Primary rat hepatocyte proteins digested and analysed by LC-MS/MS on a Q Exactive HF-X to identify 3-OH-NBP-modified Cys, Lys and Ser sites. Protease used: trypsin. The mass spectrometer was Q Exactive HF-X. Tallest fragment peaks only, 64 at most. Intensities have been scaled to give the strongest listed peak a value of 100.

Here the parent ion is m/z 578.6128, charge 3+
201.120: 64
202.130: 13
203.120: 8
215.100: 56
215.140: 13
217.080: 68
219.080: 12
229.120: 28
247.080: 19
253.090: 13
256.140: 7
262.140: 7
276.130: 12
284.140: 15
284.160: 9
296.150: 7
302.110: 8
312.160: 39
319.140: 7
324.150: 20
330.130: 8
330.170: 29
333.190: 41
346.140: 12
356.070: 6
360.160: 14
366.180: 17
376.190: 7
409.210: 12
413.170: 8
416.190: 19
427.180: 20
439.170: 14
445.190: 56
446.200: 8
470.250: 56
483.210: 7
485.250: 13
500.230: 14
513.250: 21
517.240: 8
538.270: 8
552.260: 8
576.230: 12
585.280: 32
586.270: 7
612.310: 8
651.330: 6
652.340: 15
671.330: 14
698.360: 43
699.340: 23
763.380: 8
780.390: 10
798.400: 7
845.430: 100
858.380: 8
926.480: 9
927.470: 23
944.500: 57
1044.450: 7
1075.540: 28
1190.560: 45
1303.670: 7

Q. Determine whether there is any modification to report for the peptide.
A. No, none to report.

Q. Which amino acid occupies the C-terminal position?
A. K (lysine).

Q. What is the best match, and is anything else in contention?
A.
- DVDTLDMVFLDHWK [confident]

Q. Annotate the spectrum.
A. 333.190 y2 | 470.250 y3 | 585.280 y4 | 698.360 y5 | 845.430 y6 | 944.500 y7 | 1075.540 y8 | 538.270 y8(2+) | 1190.560 y9 | 1303.670 y10 | 652.340 y10(2+) | 215.100 b2 | 330.130 b3 | 284.140 y4-H2O(2+) | 926.480 y7-H2O | 927.470 y7-NH3 | 413.170 b4-H2O | 215.140 TL internal | 217.080 DT internal | 229.120 LD internal | 346.140 DMV internal | 360.160 LDM internal | 366.180 LDH internal | 439.170 DHW internal | 445.190 DTLD internal | 552.260 LDHW internal

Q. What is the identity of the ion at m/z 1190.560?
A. The ion observed at m/z 1190.560 is y9. It represents the last 9 residues (DMVFLDHWK), charge 1+.

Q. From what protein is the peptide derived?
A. Catechol O-methyltransferase (Comt, P22734), residues 174 to 187.